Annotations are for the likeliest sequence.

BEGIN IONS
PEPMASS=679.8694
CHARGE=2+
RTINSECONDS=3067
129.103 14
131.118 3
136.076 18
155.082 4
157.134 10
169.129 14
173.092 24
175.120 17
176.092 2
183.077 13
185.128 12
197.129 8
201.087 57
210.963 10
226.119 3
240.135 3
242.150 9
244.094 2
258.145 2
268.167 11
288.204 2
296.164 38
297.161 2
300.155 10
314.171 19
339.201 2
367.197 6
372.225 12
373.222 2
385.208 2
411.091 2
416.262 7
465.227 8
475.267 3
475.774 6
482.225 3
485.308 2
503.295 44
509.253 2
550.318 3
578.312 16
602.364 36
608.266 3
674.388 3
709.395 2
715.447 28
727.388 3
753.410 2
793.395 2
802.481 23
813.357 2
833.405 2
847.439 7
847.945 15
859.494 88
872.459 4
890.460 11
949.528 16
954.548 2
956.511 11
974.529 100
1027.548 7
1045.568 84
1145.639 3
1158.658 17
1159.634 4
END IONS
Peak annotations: 974.529 -> y9; 859.494 -> y8; 1045.568 -> y10; 201.087 -> b2; 503.295 -> y4; 296.164 -> b3-H2O; 602.364 -> y5; 715.447 -> y6; 173.092 -> a2; 802.481 -> y7; 314.171 -> b3; 175.120 -> y1; 1158.658 -> y11; 183.077 -> b2-H2O; 185.128 -> int(AL); 956.511 -> y9-H2O; 300.155 -> int(LAD); 157.134 -> int(AL-CO); 242.150 -> int(QL); 1027.548 -> y10-H2O; 416.262 -> y3; 367.197 -> b4-H2O; 482.225 -> b5-H2O; 240.135 -> int(GSL-H2O); 244.094 -> int(ADG); 258.145 -> int(GSL); 385.208 -> b4; 288.204 -> y2
Proposed sequence: EALADGSLVSQLR [99%]
Formula: C57H99N17O21
Bonds covered: 11 of 12
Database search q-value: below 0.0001
Precursor neutral mass: 1357.724 Da

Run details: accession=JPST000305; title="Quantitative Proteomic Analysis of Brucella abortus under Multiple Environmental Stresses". The origin of the sample is Brucella abortus. Recorded for this sample: strain: 104-M; material: cells. Digestion of the proteins employed trypsin. The mass spectrometer was Q Exactive.